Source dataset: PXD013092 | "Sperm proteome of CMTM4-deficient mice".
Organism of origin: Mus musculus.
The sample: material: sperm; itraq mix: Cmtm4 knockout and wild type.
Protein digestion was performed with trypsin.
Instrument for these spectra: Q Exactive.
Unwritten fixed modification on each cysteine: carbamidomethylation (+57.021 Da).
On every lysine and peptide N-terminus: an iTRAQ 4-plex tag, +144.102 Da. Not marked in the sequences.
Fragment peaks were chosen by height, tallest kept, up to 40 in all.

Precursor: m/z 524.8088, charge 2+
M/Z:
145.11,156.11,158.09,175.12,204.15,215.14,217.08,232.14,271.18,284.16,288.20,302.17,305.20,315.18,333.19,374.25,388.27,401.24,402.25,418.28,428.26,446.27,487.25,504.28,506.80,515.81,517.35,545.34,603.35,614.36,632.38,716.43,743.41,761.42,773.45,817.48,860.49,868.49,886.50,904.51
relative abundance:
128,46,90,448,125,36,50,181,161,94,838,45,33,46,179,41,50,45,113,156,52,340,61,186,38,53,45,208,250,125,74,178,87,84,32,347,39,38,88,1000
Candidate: STLVSEIR (prob. 99%)
Modifications: only the fixed ones
Monoisotopic mass: 1047.6046 Da
Backbone bonds with an ion: 7 of 7
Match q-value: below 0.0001
Protein match: Golgi-associated RAB2B interactor protein 3 (Garin3, Q5STT6)
Taxon: Mus musculus
Neutral mass: 1047.603 Da
Order taken from the database: none
Peak assignments:
y(1)	175.12
y(2)	288.20
y(4)	504.28
y(5)	603.35
y(6)	716.43
y(7)	817.48
b(1)	232.14
b(2)	333.19
b(3)	446.27
b(4)	545.34
b(5)	632.38
b(6)	761.42
y(1)-NH3	158.09
y(2)-NH3	271.18
y(4)-NH3	487.25
b(2)-H2O	315.18
b(3)-H2O	428.26
b(5)-H2O	614.36
b(6)-H2O	743.41
a(1)	204.15
a(2)	305.20
a(3)	418.28
a(4)	517.35
parent-H2O++	515.81
TL internal	215.14
SE internal	217.08
TLVS internal	401.24
tag ion	145.11